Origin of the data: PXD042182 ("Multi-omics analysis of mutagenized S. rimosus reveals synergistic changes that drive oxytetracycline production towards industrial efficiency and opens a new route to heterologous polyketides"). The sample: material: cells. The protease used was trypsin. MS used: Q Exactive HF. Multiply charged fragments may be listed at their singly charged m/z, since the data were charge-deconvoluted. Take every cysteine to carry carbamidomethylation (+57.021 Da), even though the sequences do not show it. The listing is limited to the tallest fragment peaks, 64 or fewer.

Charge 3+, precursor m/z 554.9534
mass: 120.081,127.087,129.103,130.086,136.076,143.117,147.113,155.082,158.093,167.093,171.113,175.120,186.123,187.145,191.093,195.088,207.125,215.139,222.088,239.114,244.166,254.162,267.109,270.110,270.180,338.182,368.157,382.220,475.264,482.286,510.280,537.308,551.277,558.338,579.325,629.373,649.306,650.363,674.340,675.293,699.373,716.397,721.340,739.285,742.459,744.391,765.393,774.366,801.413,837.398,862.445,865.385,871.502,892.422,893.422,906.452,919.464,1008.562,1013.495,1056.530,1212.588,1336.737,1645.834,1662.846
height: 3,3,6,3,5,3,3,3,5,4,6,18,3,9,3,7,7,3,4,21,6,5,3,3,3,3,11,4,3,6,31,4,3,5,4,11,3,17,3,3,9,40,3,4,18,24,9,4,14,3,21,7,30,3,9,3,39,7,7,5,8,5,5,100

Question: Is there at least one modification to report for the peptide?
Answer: No reportable modification.

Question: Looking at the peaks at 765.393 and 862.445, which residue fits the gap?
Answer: A residue mass of 97.053, that of proline (P), matches the observed gap of 97.052.

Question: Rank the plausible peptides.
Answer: RPQQPHGPDAQLYR
Reliability: confident, 99%

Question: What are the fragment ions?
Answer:
136.076 → imm. Y
158.093 → y1-NH3+
175.120 → y1+
254.162 → b2+
270.110 → int GPD
338.182 → y2+
382.220 → b3+
482.286 → a4+
510.280 → b4+
579.325 → y4+
650.363 → y5+
716.397 → a6+
744.391 → b6+
765.393 → y6+
801.413 → b7+
862.445 → y7+
919.464 → y8+
1013.495 → b9+
1056.530 → y9+
1212.588 → b11+
1662.846 → parent+

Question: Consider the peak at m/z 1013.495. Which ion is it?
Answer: m/z 1013.495 is labelled b9+, which refers to the first 9 residues (RPQQPHGPD), charge 1+.

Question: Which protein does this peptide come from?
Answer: Alkaline phosphatase D (phoD1, A0ABY3Z940), residues 322 to 335.

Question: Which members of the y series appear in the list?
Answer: y1, y2, y4, y5, y6, y7, y8 and y9.

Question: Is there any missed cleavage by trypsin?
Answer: The peptide contains none.